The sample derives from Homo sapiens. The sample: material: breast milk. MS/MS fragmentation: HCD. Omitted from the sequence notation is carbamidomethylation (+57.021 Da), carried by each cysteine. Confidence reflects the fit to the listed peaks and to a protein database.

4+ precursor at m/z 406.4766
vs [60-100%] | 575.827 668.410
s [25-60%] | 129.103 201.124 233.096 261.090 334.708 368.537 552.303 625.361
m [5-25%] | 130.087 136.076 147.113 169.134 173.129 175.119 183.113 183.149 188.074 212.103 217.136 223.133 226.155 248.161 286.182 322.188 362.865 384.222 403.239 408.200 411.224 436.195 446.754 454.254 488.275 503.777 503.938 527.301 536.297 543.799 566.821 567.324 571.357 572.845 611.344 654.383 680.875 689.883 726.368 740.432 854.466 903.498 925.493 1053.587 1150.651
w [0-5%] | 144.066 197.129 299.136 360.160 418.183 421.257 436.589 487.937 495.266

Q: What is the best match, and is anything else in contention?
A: IMEVPKAKDTVYTK, 99%

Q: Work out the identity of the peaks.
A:
575.83 → y10++
129.10 → y1-H2O
625.36 → y11++
689.88 → y12++
147.11 → y1
248.16 → y2
136.08 → Y immonium
925.49 → y8
411.22 → y3
217.14 → a2
130.09 → y1-NH3
726.37 → y6
680.88 → y12-H2O++
527.30 → y9++
503.94 → y13+++
384.22 → y10+++
611.34 → y5
1053.59 → y9
1150.65 → y10
567.32 → y10-H2O++ iso1
566.82 → y10-H2O++
854.47 → y7
360.16 → internal-MEV

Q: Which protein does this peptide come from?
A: Beta-casein (CSN2, P05814), residues 98 to 111.

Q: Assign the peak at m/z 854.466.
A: At m/z 854.466: y7, corresponding to the last 7 residues (KDTVYTK), charge 1+.